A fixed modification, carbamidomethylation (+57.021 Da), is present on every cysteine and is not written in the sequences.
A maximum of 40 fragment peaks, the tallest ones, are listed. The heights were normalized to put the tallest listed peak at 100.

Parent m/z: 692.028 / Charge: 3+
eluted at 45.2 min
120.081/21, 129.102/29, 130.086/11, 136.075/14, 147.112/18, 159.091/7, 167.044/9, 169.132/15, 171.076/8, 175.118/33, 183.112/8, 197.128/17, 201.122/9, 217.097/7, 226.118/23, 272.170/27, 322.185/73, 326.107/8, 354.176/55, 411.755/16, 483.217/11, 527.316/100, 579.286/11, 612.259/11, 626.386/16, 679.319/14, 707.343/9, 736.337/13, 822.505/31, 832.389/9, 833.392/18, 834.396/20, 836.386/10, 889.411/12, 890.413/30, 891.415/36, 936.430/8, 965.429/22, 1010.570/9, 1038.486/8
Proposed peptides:
#1 PQQPQQEEVTSPVVPPSVK (almost certain)
Modified residues: none | Formula: C91H148N24O31 | Calculated mass: 2073.0742 Da | Backbone bonds with an ion: 10 of 18 | From protein: Nuclear receptor-binding protein (Nrbp1, Q99J45) | Location: 412-430 | Observed mass: 2073.062 Da
Ion assignments: {"y5": 527.316, "b3": 354.176, "y8": 822.505, "y1-H2O": 129.102, "b2": 226.118, "b8": 965.429, "y1": 147.112, "internal PV": 197.128, "y6": 626.386, "y8^2": 411.755, "internal PV-CO": 169.132, "b5": 579.286, "y1-NH3": 130.086, "internal PQQE": 483.217, "internal PQQEE": 612.259, "b7": 836.386, "b6": 707.343, "internal VT": 201.122, "internal VT-H2O": 183.112}

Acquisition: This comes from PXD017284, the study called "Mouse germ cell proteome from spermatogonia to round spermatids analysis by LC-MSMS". The analysed material came from Mus musculus. Sample details: material: male germ cells; fraction: fraction 1. Proteolysis: trypsin. MS2 spectra: HCD, acquired on Q Exactive HF.